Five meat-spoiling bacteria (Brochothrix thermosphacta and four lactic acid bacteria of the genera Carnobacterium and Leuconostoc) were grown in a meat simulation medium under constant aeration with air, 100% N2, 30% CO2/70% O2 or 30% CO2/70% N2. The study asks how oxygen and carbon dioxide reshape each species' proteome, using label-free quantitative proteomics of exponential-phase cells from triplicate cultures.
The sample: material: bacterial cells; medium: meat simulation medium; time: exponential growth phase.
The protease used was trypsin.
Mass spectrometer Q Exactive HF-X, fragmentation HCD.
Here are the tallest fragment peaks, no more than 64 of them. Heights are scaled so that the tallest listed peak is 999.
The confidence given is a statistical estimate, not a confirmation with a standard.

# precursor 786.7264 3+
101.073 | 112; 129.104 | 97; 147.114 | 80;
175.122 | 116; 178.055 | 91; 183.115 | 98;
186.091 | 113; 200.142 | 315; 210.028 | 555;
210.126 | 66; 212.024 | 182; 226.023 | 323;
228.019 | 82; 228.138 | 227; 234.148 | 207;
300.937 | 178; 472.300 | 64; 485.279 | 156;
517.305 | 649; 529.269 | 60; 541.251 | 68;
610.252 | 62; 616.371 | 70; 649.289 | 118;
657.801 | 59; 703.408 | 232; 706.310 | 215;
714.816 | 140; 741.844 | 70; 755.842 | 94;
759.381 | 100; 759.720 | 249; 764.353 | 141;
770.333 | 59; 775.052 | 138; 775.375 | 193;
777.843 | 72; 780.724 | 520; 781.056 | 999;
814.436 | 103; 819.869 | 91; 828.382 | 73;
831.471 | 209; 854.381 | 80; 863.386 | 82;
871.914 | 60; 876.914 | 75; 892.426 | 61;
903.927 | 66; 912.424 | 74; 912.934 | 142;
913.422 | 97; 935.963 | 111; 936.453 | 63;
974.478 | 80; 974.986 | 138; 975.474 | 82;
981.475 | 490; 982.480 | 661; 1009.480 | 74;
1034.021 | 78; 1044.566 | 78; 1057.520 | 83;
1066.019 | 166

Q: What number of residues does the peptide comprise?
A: 21 residues in total.

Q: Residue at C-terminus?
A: That is lysine (K).

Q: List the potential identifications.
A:
- QVIM(ox)SHRDDTDNVQSVPSVSK [confident]

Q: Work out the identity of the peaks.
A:
147.11	y1
234.15	y2
517.31	y5
616.37	y6
703.41	y7
831.47	y8
1044.57	y10
892.43	y16 2+
935.96	y17 2+
1009.48	y18 2+
1066.02	y19 2+
228.14	b2
657.80	b11 2+
714.82	b12 2+
764.35	b13 2+
828.38	b14 2+
871.91	b15 2+
129.10	y1-H2O
814.44	y8-NH3
1034.02	y19-CH4SO 2+
1057.52	y19-NH3 2+
210.13	b2-H2O
541.25	b9-NH3 2+
649.29	b11-NH3 2+
706.31	b12-NH3 2+
755.84	b13-NH3 2+
819.87	b14-NH3 2+
863.39	b15-NH3 2+
912.42	b16-H2O 2+
912.93	b16-NH3 2+
101.07	a1
200.14	a2
780.72	precursor-H2O 3+
781.06	precursor-NH3 3+

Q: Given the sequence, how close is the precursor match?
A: The mass error is +12.4 ppm, as the calculated m/z is 786.7167.

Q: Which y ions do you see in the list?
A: y1, y2, y5, y6, y7, y8, y10, y16, y17, y18 and y19.

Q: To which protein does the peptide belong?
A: Cell division protein FtsA (ftsA, A0AB35FZ09, Leuconostoc gelidum), residues 383 to 403.

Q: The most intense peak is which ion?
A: m/z 781.056 is labelled precursor-NH3 3+, which refers to the whole peptide after loss of ammonia.